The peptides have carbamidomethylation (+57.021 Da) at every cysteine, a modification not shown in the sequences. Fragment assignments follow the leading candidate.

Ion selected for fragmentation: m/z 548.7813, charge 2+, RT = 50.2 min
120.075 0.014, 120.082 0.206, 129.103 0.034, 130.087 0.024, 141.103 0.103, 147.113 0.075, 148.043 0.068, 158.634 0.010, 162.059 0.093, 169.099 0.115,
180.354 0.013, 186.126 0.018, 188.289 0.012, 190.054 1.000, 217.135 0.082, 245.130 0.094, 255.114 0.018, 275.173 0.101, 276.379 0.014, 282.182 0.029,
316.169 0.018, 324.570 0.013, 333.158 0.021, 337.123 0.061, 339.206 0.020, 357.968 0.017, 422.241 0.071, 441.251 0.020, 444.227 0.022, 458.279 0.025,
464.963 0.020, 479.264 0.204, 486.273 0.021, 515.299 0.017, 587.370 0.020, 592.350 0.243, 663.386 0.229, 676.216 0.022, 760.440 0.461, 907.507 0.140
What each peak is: y1+ 147.113, y3+ 275.173, y4+ 422.241, y5+ 479.264, y6+ 592.350, y7+ 663.386, y8+ 760.440, y9+ 907.507, b1+ 190.054, b2+ 337.123, y1-H2O+ 129.103, y1-NH3+ 130.087, a1+ 162.059, PA-CO internal 141.103, PA internal 169.099, FP-CO internal 217.135, FP internal 245.130, PAL internal 282.182, FPA internal 316.169, GFGA internal 333.158, PALG internal 339.206, PALGF internal 486.273, imm. F 120.082
Peptide: (ac)-M(ox)FPALGFGAK
Assignment confidence: near certain, 99%
PTMs: acetylation on the N-terminus and oxidation on M1; Molecular formula: C52H77N11O13S; Error: +5.2 ppm; Cleavages seen: 8 of 9; Measured neutral mass: 1095.548 Da; Order not shown by the fragments: G8-A9

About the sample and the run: The sample analysed here came from Homo sapiens. Proteolysis was carried out with trypsin. Fragmentation used: HCD.